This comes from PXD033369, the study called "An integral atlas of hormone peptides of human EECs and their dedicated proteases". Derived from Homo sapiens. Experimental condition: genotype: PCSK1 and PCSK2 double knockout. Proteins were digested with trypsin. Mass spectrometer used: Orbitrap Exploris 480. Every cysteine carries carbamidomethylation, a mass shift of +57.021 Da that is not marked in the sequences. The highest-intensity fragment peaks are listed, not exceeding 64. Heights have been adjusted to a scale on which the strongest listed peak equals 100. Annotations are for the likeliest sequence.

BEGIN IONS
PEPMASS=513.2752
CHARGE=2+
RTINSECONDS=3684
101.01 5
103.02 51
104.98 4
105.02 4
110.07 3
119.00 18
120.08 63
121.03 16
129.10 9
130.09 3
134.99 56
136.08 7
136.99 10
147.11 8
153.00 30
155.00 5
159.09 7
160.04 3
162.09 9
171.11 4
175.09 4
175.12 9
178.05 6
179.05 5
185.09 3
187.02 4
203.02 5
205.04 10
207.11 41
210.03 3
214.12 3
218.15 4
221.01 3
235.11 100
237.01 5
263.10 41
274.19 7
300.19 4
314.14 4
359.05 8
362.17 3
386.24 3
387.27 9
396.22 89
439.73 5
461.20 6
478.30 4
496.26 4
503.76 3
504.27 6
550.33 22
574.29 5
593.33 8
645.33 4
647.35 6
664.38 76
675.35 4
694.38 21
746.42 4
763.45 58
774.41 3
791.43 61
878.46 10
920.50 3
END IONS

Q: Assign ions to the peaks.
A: 147.11 (y1), 218.15 (y2), 478.30 (y4), 593.33 (y5), 694.38 (y6), 791.43 (y7), 396.22 (y7 2+), 878.46 (y8), 439.73 (y8 2+), 235.11 (b2), 129.10 (y1-H2O), 130.09 (y1-NH3), 207.11 (a2), 504.27 (precursor-H2O 2+), 185.09 (internal-SP), 263.10 (internal-DF), 314.14 (internal-PTD), 461.20 (internal-PTDF), 574.29 (internal-PTDFL), 120.08 (imm F)

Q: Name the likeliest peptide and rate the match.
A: FSPTDFLAK
Est. probability: 0.98

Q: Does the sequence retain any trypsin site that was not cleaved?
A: None present.

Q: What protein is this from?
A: Leucine-rich PPR motif-containing protein, mitochondrial (LRPPRC, P42704), residues 179 to 187.

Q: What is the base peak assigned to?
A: The peak at m/z 235.11 comes from b2, that is, the first 2 residues (FS), charge 1+.

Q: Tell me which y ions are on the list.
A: y1, y2, y4, y5, y6, y7 and y8.